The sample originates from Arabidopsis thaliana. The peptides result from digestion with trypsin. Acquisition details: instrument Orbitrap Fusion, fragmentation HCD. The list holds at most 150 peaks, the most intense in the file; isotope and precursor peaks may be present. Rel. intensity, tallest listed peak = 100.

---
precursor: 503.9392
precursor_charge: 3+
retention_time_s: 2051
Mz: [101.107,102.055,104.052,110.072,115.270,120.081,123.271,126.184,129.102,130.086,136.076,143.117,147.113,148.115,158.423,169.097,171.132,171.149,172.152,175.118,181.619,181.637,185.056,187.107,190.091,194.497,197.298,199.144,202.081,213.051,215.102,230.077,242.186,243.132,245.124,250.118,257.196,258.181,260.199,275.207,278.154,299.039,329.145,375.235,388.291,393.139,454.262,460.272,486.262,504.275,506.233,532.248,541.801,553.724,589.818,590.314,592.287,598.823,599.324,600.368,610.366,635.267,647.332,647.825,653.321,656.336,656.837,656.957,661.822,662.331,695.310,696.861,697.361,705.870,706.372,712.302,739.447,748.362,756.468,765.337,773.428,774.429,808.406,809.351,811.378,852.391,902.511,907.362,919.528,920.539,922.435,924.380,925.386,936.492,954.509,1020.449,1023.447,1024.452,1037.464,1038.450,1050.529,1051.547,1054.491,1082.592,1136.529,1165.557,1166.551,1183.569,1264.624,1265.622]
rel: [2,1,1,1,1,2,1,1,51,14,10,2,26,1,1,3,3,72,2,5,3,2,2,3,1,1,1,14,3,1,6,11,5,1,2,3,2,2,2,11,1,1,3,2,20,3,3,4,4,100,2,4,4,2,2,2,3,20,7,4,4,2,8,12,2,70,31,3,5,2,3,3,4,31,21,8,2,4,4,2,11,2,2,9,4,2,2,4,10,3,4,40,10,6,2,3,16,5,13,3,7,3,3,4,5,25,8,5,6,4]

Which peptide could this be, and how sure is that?
1. VVDNYYRPDLKK (confident)

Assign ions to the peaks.
147.113 -> y1, 275.207 -> y2, 388.291 -> y3, 600.368 -> y5, 756.468 -> y6, 919.528 -> y7, 460.272 -> y7++, 1082.592 -> y8, 541.801 -> y8++, 598.823 -> y9++, 656.336 -> y10++, 705.870 -> y11++, 199.144 -> b2, 129.102 -> y1-H2O, 130.086 -> y1-NH3, 257.196 -> y2-H2O, 258.181 -> y2-NH3, 739.447 -> y6-NH3, 902.511 -> y7-NH3, 589.818 -> y9-H2O++, 647.332 -> y10-H2O++, 647.825 -> y10-NH3++, 696.861 -> y11-H2O++, 697.361 -> y11-NH3++, 171.149 -> a2, 187.107 -> internal VD-CO, 202.081 -> internal DN-CO, 215.102 -> internal VD, 230.077 -> internal DN, 242.186 -> internal LK, 329.145 -> internal VDN, 393.139 -> internal DNY, 454.262 -> internal PDLK, 532.248 -> internal YRPD, 101.107 -> immonium K, 136.076 -> immonium Y, 148.115 -> y1 isotope, 172.152 -> a2 isotope, 590.314 -> y9-H2O++ isotope, 599.324 -> y9++ isotope, 656.837 -> y10++ isotope, 706.372 -> y11++ isotope, 920.539 -> y7 isotope

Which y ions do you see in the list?
y1, y2, y3, y5, y6, y7, y8, y9, y10 and y11.